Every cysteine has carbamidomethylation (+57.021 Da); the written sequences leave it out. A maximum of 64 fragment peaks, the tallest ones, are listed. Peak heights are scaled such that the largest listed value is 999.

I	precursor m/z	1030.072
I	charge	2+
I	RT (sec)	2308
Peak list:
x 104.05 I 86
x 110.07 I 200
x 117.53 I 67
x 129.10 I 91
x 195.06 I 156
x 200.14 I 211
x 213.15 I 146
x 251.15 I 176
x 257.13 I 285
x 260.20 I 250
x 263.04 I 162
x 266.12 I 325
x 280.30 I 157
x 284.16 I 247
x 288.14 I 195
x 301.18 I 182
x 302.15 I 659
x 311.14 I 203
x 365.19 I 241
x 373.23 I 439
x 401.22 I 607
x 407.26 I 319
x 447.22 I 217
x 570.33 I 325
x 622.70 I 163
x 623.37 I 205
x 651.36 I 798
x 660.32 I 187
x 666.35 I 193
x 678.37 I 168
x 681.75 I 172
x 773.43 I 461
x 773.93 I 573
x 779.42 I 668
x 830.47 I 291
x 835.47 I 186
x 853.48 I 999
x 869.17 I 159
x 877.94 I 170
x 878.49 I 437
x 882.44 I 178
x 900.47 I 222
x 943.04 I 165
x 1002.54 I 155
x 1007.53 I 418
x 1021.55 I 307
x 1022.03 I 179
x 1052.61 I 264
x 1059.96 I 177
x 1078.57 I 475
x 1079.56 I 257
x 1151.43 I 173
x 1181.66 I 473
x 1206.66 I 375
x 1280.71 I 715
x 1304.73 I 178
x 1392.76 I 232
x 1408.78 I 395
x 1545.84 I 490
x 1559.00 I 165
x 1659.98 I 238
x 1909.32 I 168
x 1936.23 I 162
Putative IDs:
1) IGMVIHQVEAKPSVYFIK	99%
Modifications: none
Share of listed intensity explained: 72%
Bond coverage: 12 of 17
Neutral mass: 2058.129 Da
Stretches of unproven order: I1-M3, P12-V14, I17-K18
Assigned peaks: 104.05 [imm(M)], 110.07 [imm(H)], 129.10 [y1-H2O+], 200.14 [int AK], 251.15 [int IH], 260.20 [y2+], 266.12 [int HQ], 284.16 [int PSV], 288.14 [int GMV], 302.15 [b3+], 311.14 [int YF], 365.19 [int HQV], 373.23 [a4+], 401.22 [b4+], 407.26 [y3+], 447.22 [int PSVY], 570.33 [y4+], 623.37 [a6+], 651.36 [b6+], 773.43 [y13++], 773.93 [y13++ iso1], 779.42 [b7+], 835.47 [y7-H2O+], 853.48 [y7+], 878.49 [b8+], 900.47 [b16++], 1007.53 [b9+], 1021.55 [precursor-NH3++], 1052.61 [y9+], 1078.57 [b10+], 1181.66 [y10+], 1206.66 [b11+], 1280.71 [y11+], 1408.78 [y12+], 1545.84 [y13+]

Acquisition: The sample: run type: standard. Fragmentation = HCD. Sample: chemically synthesised peptides.